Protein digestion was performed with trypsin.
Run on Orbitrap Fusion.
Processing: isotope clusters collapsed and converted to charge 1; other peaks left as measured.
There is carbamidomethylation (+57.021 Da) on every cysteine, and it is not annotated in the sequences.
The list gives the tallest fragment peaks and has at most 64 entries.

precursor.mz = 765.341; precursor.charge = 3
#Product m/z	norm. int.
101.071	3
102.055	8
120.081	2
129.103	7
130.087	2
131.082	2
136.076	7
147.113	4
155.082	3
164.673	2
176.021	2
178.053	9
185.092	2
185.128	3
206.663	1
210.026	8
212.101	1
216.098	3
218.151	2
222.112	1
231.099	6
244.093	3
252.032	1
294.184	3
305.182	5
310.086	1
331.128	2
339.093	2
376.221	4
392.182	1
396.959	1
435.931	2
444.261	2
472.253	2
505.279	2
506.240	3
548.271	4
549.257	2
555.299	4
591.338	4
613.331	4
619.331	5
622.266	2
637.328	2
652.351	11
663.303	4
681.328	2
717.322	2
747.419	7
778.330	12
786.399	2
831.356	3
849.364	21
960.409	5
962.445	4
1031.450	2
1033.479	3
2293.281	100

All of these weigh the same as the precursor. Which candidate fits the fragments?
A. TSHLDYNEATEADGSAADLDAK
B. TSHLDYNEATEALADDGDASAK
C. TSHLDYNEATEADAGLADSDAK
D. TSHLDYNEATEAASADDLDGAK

Final answer: B, TSHLDYNEATEALADDGDASAK.

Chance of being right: 0.99
Matched peaks: 849.364 = y9, 778.330 = y8, 102.055 = imm. E, 136.076 = imm. Y, 129.103 = y1-H2O, 960.409 = b8, 305.182 = y3, 147.113 = y1, 548.271 = y6, 663.303 = y7, 962.445 = y10, 376.221 = y4, 244.093 = internal GDA, 831.356 = b7, 1033.479 = y11, 218.151 = y2, 622.266 = b11-H2O^2, 1031.450 = b9, 130.087 = y1-NH3, 717.322 = b6, 331.128 = internal GDAS, 392.182 = internal LDY